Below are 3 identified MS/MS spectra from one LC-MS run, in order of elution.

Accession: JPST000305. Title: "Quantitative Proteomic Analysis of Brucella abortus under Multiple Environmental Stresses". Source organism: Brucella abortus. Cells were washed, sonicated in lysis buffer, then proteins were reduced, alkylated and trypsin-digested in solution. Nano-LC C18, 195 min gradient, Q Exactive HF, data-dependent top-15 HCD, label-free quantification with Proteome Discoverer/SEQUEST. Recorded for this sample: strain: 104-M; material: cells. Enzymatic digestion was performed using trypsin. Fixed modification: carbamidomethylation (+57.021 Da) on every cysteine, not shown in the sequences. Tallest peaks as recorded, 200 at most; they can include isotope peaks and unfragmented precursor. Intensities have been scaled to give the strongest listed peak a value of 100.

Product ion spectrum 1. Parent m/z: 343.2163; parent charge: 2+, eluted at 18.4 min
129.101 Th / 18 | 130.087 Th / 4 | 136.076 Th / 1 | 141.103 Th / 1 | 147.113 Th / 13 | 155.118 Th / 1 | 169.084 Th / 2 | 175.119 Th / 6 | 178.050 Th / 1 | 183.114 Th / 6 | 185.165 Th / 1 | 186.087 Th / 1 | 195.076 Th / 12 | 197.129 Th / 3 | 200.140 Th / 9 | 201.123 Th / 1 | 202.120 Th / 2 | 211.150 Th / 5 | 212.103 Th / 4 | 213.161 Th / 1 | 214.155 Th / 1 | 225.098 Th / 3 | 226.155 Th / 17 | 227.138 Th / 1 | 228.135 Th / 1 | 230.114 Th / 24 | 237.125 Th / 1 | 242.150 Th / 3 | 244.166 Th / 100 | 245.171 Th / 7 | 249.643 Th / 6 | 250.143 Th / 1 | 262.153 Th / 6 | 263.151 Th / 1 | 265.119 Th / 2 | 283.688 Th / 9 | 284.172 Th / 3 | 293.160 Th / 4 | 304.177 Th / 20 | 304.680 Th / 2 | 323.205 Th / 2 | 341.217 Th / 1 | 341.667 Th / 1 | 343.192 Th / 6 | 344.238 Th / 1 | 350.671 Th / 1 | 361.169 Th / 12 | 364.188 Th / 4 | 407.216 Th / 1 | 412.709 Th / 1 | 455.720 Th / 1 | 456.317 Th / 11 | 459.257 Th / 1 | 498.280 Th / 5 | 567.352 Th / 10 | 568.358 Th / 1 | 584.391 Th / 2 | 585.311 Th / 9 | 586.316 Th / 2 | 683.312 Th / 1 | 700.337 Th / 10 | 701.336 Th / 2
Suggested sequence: GVALTPK, good, 95%
What each peak is: a2 = 129.101; y1-NH3 = 130.087; y1 = 147.113; a3 = 200.140; y2-H2O = 226.155; y2-NH3 = 227.138; b3 = 228.135; y2 = 244.166; y2 M+1 = 245.171; b4-H2O = 323.205; b4 = 341.217

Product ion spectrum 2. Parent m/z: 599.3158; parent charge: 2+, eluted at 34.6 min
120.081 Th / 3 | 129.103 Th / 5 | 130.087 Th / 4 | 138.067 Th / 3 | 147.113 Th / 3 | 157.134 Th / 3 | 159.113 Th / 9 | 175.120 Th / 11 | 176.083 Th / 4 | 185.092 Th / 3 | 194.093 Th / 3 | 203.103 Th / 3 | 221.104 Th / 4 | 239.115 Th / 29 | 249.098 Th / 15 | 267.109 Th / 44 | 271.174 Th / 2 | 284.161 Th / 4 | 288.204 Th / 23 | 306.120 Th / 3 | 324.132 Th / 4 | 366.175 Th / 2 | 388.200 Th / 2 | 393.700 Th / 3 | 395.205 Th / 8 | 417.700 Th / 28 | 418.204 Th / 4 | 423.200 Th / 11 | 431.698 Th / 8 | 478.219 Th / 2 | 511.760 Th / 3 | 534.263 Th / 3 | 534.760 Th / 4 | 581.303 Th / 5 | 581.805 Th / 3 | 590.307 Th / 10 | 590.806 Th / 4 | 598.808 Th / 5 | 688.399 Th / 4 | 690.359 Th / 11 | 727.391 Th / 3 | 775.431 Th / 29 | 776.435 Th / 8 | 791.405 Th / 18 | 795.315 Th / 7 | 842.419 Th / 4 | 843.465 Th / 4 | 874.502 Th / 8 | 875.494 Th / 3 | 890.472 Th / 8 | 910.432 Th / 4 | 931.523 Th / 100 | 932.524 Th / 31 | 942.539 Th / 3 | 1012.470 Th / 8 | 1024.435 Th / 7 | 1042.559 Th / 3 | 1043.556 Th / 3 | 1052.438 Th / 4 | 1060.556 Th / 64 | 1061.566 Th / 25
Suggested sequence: HEGVSSIAELR, firm, 99%
What each peak is: y1 = 175.120; a2 = 239.115; b2-H2O = 249.098; b2 = 267.109; y2-NH3 = 271.174; y2 = 288.204; b3-H2O = 306.120; b3 = 324.132; a4 = 395.205; b4 = 423.200; precursor-H2O++ = 590.307; precursor-H2O++ M+1 = 590.806; y6 = 688.399; y7 = 775.431; y7 M+1 = 776.435; y8 = 874.502; b9 = 910.432; y9 = 931.523; y9 M+1 = 932.524; y10-H2O = 1042.559; y10-H2O M+1 = 1043.556; y10 = 1060.556; y10 M+1 = 1061.566

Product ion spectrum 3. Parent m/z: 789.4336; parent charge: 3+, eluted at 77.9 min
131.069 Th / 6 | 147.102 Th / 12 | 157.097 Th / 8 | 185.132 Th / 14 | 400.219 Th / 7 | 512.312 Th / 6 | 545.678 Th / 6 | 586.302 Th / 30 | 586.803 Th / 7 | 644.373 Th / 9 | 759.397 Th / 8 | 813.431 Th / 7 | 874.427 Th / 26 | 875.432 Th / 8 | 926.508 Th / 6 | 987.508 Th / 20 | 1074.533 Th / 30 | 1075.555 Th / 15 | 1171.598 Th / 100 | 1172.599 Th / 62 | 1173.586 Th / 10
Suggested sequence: LVDAIETALLGVPSIDDDQILR, good, 90%
What each peak is: int. GV = 157.097; b5 = 512.312; y10++ = 586.302; y10++ M+1 = 586.803; y5 = 644.373; y6 = 759.397; b8 = 813.431; y7 = 874.427; y7 M+1 = 875.432; b9 = 926.508; y8 = 987.508; y9 = 1074.533; y10 = 1171.598; y10 M+1 = 1172.599